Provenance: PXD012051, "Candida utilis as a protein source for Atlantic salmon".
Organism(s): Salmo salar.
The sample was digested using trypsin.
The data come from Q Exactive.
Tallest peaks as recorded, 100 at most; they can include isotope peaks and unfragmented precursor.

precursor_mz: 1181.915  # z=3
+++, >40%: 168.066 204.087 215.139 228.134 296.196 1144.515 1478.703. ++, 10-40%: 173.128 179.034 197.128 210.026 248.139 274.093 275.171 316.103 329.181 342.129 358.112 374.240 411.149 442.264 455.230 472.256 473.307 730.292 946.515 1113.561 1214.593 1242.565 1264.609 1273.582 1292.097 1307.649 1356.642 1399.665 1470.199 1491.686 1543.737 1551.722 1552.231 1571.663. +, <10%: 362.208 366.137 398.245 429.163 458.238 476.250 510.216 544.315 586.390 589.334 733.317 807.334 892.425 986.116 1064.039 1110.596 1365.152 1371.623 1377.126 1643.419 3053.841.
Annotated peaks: 228.134 (internal-VAG), 296.196 (b3-H2O), 215.139 (b2), 329.181 (internal-TVQ), 197.128 (b2-H2O), 342.129 (internal-PED), 1307.649 (y24++), 1214.593 (y22++), 374.240 (y4), 275.171 (y3), 442.264 (b4), 1552.231 (y28++ isotope), 473.307 (y5), 1551.722 (y28++), 1356.642 (y25-NH3++), 946.515 (y10), 1399.665 (b13-H2O), 472.256 (internal-VQFP), 1113.561 (y20++), 1365.152 (y25++), 589.334 (b5), 476.250 (internal-TVQF), 1371.623 (b24++), 586.390 (y6), 1064.039 (y19++), 429.163 (internal-PEDS)
Candidate: ITVQFPEDSVSDVTQNHFDKYFSGSELVVAGK
Confidence in the match: 90%
Modified residues: none | Molecular formula: C159H239N39O53 | Explained intensity: 45% | Bonds covered: 14 of 31 | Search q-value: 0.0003